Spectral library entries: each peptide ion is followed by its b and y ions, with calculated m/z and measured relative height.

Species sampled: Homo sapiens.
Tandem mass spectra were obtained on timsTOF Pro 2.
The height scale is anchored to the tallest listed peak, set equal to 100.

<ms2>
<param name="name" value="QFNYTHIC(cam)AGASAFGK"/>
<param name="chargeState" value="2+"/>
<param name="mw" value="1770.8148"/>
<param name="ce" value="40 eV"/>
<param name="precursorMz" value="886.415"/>
<mzs>351.20 276.13 422.24 509.27 981.48 868.40 708.37 791.35 390.18 1219.59 1192.52 904.43 580.31 1118.54 553.24 1263.56 1064.46 1421.63 637.33 1135.50 1568.70</mzs>
<intensities>100 93 93 85 82 76 74 74 64 54 49 45 40 38 36 35 33 33 31 19 7</intensities>
<ann>"y3" "b2" "y4" "y5" "y10" "y9" "y8" "b6" "b3" "y12" "b10" "b7" "y6" "y11" "b4" "b11" "b8" "b13" "y7" "b9" "b14"</ann>
</ms2>

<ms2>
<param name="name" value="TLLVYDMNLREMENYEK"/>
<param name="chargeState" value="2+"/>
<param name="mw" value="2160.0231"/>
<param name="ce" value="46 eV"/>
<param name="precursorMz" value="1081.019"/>
<mzs>439.22 1063.55 813.34 1571.68 942.39 427.29 705.38 1608.78</mzs>
<intensities>100 80 76 75 62 51 50 10</intensities>
<ann>"y3" "b9" "y6" "y12" "y7" "b4" "b6" "b13"</ann>
</ms2>

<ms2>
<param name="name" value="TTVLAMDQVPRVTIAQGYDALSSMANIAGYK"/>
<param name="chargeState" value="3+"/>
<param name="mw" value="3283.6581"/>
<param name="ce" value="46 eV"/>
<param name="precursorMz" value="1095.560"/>
<mzs>1122.59 367.20 736.40 1311.71 617.33 1041.50 1424.22 954.47 959.49 1277.16 1400.19 1225.62 1435.71 1340.65 1541.79 551.32 798.94 1154.59</mzs>
<intensities>100 91 77 74 73 66 64 60 59 58 57 52 46 45 40 38 30 28</intensities>
<ann>"b21 2+" "y3" "y7" "b12" "b6" "y10" "b27 2+" "y9" "b9" "y24 2+" "y26 2+" "y12" "y27 2+" "y13" "y29 2+" "y5" "b15 2+" "y11"</ann>
</ms2>

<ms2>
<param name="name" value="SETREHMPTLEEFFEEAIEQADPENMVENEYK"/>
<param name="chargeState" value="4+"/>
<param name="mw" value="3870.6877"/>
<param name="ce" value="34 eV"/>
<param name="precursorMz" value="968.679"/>
<mzs>310.18 1032.45 1311.60 656.30 1252.55 553.26 626.78 1089.00 1310.58 1153.52 720.82 912.41 1438.62</mzs>
<intensities>100 88 84 79 73 72 71 71 66 63 61 41 29</intensities>
<ann>"y2" "b17 2+" "b11" "b11 2+" "y10" "y4" "y10 2+" "b18 2+" "b22 2+" "b19 2+" "b12 2+" "y7" "y12"</ann>
</ms2>

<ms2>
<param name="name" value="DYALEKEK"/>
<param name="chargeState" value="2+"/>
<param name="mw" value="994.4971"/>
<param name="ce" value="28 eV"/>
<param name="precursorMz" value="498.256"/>
<mzs>463.22 350.13 717.41 646.38 533.29 404.25</mzs>
<intensities>100 91 76 70 57 50</intensities>
<ann>"b4" "b3" "y6" "y5" "y4" "y3"</ann>
</ms2>